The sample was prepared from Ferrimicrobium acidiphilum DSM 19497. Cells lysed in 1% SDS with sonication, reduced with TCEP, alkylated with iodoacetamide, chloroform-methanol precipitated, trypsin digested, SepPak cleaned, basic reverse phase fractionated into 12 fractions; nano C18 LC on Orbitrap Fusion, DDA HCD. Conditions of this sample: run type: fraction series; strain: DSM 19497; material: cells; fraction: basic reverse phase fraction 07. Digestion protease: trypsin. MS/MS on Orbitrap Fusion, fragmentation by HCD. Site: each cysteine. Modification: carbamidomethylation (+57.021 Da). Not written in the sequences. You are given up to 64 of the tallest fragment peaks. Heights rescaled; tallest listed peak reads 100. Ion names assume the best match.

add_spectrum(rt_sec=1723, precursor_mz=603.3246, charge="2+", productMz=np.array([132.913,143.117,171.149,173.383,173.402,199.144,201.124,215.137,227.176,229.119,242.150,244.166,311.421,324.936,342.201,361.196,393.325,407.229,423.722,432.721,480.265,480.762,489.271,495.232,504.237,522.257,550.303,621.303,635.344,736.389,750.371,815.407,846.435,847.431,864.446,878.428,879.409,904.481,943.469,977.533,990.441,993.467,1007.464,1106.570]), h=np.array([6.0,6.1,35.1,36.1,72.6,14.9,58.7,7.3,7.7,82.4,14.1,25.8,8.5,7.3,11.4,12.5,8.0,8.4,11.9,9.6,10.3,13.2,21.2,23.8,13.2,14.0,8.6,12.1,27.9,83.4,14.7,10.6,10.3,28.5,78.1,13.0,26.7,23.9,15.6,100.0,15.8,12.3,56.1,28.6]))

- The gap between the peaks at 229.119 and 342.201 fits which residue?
  Gap of 113.082 observed, consistent with residue mass 113.084 for leucine or isoleucine (L/I).

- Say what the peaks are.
  244.166	y2 +PK
407.229	y3 +Y
522.257	y4 +D
635.344	y5 +I
736.389	y6 +T
864.446	y7 +Q
977.533	y8 +I
489.271	y8^2+
1106.570	y9 +E
229.119	b2 +VE
342.201	b3 +I
846.435	y7-H2O
423.722	y7-H2O^2+
480.265	y8-H2O^2+
480.762	y8-NH3^2+
201.124	a2
242.150	IQ internal

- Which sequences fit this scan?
  1. VEIQTIDYPK | 99%

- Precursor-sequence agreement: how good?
  The error is +0.6 ppm relative to the theoretical m/z of 603.3243.

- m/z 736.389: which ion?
  Assignment for m/z 736.389: y6, i.e. the last 6 residues (TIDYPK), charge 1+.

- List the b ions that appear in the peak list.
  b2 and b3.

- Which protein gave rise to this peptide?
  Glutathione-independent formaldehyde dehydrogenase (fdhA, A0A0D8FW21), residues 15 to 24.